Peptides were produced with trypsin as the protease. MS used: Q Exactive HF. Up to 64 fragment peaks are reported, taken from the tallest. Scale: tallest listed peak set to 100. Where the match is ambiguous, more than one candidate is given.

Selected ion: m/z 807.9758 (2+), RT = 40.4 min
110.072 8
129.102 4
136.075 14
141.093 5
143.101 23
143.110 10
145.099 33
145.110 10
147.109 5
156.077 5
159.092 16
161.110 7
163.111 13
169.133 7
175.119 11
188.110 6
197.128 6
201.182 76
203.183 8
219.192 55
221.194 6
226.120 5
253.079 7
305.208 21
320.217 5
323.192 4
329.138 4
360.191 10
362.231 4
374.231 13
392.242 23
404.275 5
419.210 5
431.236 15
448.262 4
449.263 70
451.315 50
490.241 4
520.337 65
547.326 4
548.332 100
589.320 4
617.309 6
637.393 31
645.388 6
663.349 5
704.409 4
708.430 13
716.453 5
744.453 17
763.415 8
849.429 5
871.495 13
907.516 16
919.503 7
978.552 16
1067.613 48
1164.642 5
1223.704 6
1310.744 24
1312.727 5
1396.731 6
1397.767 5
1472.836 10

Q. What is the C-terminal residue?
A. That is lysine (K).

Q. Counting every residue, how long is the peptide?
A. The peptide has 9 residues.

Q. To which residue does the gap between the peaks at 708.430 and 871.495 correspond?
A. Subtraction gives 163.065, which matches the residue mass of tyrosine (Y) (163.063).

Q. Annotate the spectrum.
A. 136.075 is immonium Y, 159.092 is immonium W, 169.133 is int. VP-CO, 197.128 is int. VP, 360.191 is int. PVY, 392.242 is b1, 449.263 is b2, 451.315 is y1, 520.337 is a3, 548.332 is b3, 617.309 is int. PVYAW, 637.393 is y2, 645.388 is b4, 708.430 is y3, 716.453 is a5, 744.453 is b5, 871.495 is y4, 907.516 is b6, 978.552 is b7, 1067.613 is y6, 1223.704 is y8

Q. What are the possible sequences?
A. [iTRAQ8plex]-SGVPVYAWK[iTRAQ8plex] [very high, 99%]

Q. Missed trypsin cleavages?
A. Missed sites: 0.

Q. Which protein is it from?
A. Adenosylhomocysteinase (SAHH, A0A3Q9QZN1), residues 95 to 103 (shared; other genes: 1).

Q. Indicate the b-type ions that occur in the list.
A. b1, b2, b3, b4, b5, b6 and b7.

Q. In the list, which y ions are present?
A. y1, y2, y3, y4, y6 and y8.